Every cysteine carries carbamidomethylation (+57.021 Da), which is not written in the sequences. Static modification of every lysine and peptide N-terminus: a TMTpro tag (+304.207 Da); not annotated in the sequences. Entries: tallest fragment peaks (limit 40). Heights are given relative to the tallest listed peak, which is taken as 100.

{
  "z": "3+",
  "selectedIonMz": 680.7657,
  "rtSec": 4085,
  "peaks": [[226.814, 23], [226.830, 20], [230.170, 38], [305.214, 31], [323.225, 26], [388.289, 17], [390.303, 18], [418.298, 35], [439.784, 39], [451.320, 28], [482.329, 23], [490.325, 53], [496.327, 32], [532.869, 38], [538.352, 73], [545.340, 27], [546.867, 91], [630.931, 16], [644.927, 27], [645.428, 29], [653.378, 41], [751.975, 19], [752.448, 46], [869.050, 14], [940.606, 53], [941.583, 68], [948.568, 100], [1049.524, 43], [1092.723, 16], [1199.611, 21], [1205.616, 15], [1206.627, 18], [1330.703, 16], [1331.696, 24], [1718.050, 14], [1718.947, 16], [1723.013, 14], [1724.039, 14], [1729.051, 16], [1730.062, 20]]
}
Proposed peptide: IEKLPVVDSK - very high
Elemental formula: C75[13C]21H165N15[15N]6O25; Monoisotopic mass: 2039.2812 Da; Matched intensity: 48%; Bonds covered: 7 of 9; Organism: Bdellovibrio bacteriovorus; Order taken from the database: E2-K3, P5-V6
Ion assignments: 948.568 = y6 | 546.867 = b4^2 | 538.352 = y2 | 490.325 = b3^2 | 752.448 = y4 | 653.378 = y3 | 418.298 = b1 | 305.214 = cleaved tag | 645.428 = b6^2 13C | 451.320 = y1 | 644.927 = b6^2 | 751.975 = b8^2 | 390.303 = a1 | 1092.723 = b4

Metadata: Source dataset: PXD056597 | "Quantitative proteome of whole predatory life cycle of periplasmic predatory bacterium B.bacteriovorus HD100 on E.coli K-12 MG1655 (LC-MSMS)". Taxonomy: Bdellovibrio bacteriovorus HD100. Conditions of this sample: strain: HD100 and K-12 MG1655; material: cell pellet; genotype: wild type; medium: Ca/HEPES buffer. Protease for the digest: trypsin. Mass spectrometer: Orbitrap Fusion Lumos.